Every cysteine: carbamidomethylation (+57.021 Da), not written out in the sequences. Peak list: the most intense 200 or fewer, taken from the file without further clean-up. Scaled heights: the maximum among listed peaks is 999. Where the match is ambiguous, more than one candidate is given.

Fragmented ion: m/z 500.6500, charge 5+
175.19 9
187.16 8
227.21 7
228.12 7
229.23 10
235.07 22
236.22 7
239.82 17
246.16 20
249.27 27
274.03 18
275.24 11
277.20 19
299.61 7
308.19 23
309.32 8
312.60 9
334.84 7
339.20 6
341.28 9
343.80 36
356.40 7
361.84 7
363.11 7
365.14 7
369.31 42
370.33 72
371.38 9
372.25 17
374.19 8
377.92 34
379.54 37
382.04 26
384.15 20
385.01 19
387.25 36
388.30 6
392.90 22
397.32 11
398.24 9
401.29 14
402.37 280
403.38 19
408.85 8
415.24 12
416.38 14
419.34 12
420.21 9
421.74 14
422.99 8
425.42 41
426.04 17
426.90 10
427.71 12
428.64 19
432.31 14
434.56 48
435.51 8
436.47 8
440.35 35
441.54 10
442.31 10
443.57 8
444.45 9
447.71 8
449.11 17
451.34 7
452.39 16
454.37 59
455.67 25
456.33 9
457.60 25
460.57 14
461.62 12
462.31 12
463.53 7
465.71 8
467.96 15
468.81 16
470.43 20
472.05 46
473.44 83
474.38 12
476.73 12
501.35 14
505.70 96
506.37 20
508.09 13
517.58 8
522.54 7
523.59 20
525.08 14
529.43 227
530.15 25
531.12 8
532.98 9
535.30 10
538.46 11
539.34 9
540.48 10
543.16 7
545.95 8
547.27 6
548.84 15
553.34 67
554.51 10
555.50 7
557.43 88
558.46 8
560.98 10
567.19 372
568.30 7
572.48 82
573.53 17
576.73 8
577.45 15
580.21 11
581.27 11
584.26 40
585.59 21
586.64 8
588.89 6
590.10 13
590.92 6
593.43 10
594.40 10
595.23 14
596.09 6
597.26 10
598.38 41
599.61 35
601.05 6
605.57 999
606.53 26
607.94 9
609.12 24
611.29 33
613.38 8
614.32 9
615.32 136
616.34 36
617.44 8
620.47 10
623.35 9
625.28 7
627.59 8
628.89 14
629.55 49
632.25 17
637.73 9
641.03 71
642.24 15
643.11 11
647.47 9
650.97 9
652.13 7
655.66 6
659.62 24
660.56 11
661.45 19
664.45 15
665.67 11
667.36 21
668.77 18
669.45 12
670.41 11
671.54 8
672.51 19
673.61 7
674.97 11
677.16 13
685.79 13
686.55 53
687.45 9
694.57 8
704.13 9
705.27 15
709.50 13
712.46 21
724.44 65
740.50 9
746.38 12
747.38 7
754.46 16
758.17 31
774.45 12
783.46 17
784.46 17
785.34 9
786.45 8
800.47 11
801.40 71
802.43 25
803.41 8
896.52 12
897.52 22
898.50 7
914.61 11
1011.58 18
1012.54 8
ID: CLLNNADLAPHHPKDPVEM[Oxidation]RR
Probability: 99%
Other possibilities: n/a
Modifications: oxidation on M19; Share of listed intensity explained: 49%; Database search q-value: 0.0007
Peaks accounted for: 402.37 -> y6^2+, 572.48 -> y9^2+, 641.03 -> y10^2+, 473.44 -> y11^3+, 758.17 -> y12^2+, 505.70 -> y12^3+, 529.43 -> y13^3+, 567.19 -> y14^3+, 605.57 -> y15^3+, 387.25 -> b3, 615.32 -> b5, 686.55 -> b6, 801.40 -> b7, 369.31 -> b3-H2O, 246.16 -> a2, 388.30 -> b3 13C, 616.34 -> b5 13C, 687.45 -> b6 13C, 802.43 -> b7 13C

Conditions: Species listed for the study: Mus musculus and Rattus norvegicus. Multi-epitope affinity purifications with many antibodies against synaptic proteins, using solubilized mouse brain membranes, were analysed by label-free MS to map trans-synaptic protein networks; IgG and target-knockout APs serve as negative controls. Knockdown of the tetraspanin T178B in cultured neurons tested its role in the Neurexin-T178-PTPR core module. Sample details: material: brain membrane fraction; treatment: affinity purification with anti-PTPRS; method: Orbitrap Elite, CID top10. The protease here was trypsin. How were the ions fragmented? By CID. Fragments were measured at unit resolution, so match them within 0.5 m/z.